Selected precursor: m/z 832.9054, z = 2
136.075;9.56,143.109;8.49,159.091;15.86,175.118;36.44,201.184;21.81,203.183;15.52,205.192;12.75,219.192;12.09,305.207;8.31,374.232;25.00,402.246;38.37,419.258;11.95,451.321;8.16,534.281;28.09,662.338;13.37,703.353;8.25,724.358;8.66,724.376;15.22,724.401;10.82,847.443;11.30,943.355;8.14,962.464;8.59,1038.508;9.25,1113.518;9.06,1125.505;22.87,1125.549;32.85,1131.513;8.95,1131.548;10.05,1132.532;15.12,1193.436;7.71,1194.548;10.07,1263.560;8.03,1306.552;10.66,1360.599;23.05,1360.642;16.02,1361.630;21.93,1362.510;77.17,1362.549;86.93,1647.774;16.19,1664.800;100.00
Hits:
1) (itraq8)-NDQWNWDNIR [0.99]
Modifications: an iTRAQ 8-plex tag on the N-terminus | Calculated monoisotopic mass: 1663.8010 Da | Precursor mass error: -2.8 ppm | Cleavages seen: 6 of 9 | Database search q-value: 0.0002 | Organism: Felis catus
Peak annotations:
136.075;9.56 (?),143.109;8.49 (?),159.091;15.86 (imm(W)),175.118;36.44 (y1),201.184;21.81 (?),203.183;15.52 (?),205.192;12.75 (?),219.192;12.09 (?),305.207;8.31 (?),374.232;25.00 (?),402.246;38.37 (y3),419.258;11.95 (b1),451.321;8.16 (?),534.281;28.09 (b2),662.338;13.37 (b3),703.353;8.25 (y5),724.358;8.66 (?),724.376;15.22 (?),724.401;10.82 (?),847.443;11.30 (?),943.355;8.14 (?),962.464;8.59 (b5),1038.508;9.25 (?),1113.518;9.06 (y8-H2O),1125.505;22.87 (?),1125.549;32.85 (?),1131.513;8.95 (b6-NH3),1131.548;10.05 (y8),1132.532;15.12 (?),1193.436;7.71 (?),1194.548;10.07 (?),1263.560;8.03 (b7),1306.552;10.66 (?),1360.599;23.05 (b8-NH3),1360.642;16.02 (?),1361.630;21.93 (?),1362.510;77.17 (?),1362.549;86.93 (?),1647.774;16.19 (?),1664.800;100.00 (precursor)

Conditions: Organism of origin: Felis catus. Conditions of this sample: time: 7 days post-infection. Digestion: trypsin. Analysis was carried out on TripleTOF 5600.